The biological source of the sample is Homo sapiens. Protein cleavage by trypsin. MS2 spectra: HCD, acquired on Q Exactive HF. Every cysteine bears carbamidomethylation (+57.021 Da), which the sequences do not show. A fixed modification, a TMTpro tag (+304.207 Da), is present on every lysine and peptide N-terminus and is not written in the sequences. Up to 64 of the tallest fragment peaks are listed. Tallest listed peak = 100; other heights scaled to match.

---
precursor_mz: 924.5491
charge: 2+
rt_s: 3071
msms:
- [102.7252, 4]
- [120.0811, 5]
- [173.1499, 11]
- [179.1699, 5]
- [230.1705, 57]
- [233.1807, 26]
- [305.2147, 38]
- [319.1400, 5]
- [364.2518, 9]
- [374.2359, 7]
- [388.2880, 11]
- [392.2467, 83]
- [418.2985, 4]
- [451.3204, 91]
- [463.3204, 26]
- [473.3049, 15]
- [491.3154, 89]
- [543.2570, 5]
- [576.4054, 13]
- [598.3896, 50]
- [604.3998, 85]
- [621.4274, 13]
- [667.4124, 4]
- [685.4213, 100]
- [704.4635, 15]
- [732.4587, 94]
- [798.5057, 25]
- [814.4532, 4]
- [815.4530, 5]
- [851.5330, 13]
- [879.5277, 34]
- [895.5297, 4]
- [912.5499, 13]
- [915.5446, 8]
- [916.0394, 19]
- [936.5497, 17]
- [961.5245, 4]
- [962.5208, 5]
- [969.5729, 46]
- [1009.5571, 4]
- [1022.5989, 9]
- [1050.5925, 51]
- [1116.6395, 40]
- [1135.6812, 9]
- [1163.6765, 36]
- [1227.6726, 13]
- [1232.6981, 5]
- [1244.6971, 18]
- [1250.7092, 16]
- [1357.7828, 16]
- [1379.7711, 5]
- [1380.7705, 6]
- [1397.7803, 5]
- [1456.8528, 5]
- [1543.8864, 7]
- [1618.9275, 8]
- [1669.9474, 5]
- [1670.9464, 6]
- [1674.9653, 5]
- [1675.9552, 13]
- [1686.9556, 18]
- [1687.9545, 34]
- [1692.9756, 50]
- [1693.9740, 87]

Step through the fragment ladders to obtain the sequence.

At charge 2+, a precursor m/z of 924.5491 gives a neutral mass of 1847.084 Da.

y ions: C-terminus first, starting mass water plus a proton (19.018):
y1 451.3204: +432.3026 = K(+304.21)
y2 598.3896: +147.0692 = F
y3 685.4213: +87.0317 = S
y4 798.5057: +113.0844 = L/I
y5 912.5499: +114.0442 = N
y6 969.5729: +57.0230 = G
y7 1116.6395: +147.0666 = F
y8 1244.6971: +128.0576 = Q
y9 1357.7828: +113.0857 = L/I
y10 1456.8528: +99.0700 = V
Subtracting the last y ion from MH+: 391.24 = S with the terminal +304.21

The b ions, taken from the N-terminus, build up from a proton (1.007):
b1 392.2467: +391.2394 = S with the terminal +304.21
b2 491.3154: +99.0687 = V
b3 604.3998: +113.0844 = L/I
b4 732.4587: +128.0589 = Q
b5 879.5277: +147.0690 = F
b6 936.5497: +57.0220 = G
b7 1050.5925: +114.0428 = N
b8 1163.6765: +113.0840 = L/I
b9 1250.7092: +87.0327 = S
b10 1397.7803: +147.0711 = F
Step from the final b ion to the whole peptide (MH+ - H2O): 432.30 = K(+304.21)

SVLQFGNISFK, calculated mass 1847.080 Da, is the peptide that was matched. The masses do not tell L from I, so that choice is not read from the ladders.

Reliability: very strong
Assignments:
- 685.4213: y3
- 732.4587: b4
- 451.3204: y1
- 491.3154: b2
- 604.3998: b3
- 392.2467: b1
- 1050.5925: b7
- 598.3896: y2
- 969.5729: y6
- 1116.6395: y7
- 305.2147: intact tag
- 1163.6765: b8
- 879.5277: b5
- 463.3204: a2
- 798.5057: y4
- 916.0394: p-NH3^2
- 1244.6971: y8
- 936.5497: b6
- 1357.7828: y9
- 1250.7092: b9
- 704.4635: a4
- 473.3049: b2-H2O
- 912.5499: y5
- 851.5330: a5
- 576.4054: a3
- 1227.6726: y8-NH3
- 1135.6812: a8
- 364.2518: a1
- 1022.5989: a7
- 915.5446: p-H2O^2
- 1380.7705: b10-H2O 13C
- 1232.6981: b9-H2O
- 1397.7803: b10
- 1379.7711: b10-H2O
- 120.0811: imm F
- 1456.8528: y10
- 319.1400: internal FGN
- 667.4124: y3-H2O
- 895.5297: y5-NH3